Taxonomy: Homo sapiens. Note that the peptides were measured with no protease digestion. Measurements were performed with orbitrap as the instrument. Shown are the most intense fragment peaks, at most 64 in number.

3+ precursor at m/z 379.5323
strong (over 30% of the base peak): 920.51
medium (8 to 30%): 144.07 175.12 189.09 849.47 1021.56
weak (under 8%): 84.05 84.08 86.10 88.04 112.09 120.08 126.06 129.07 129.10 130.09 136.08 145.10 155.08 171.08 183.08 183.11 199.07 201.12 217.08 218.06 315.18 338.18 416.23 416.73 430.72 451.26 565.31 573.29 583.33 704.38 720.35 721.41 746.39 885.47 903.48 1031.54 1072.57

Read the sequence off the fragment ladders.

Precursor (3+) at m/z 379.5323: neutral mass 1135.575 Da.

In the y series, reading runs from the C-terminus and begins at water plus a proton (19.018):
y1 175.12: +156.10 = R
y2 338.18: +163.06 = Y
y3 451.26: +113.08 = L/I
y4 565.31: +114.05 = N
y5 721.41: +156.10 = R
y6 849.47: +128.06 = Q
y7 920.51: +71.04 = A
y8 1021.56: +101.05 = T
MH+ exceeds the last y ion by 115.02, corresponding to D

The peptide in the match is DTAQRNLYR, at 1135.573 Da by calculation. These steps cannot tell L from I.

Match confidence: confident, 99%
Matched peaks: y1+ = 175.12; y2+ = 338.18; y3+ = 451.26; y4+ = 565.31; y5+ = 721.41; y6+ = 849.47; y7+ = 920.51; y8+ = 1021.56; b2+ = 217.08; y5-NH3+ = 704.38; y6-NH3++ = 416.73; y7-NH3+ = 903.48; b2-H2O+ = 199.07; a1+ = 88.04; a2+ = 189.09; Imm-Q-NH3 = 84.05; Imm-L/I = 86.10; Imm-R-NH3 = 112.09; Imm-Y = 136.08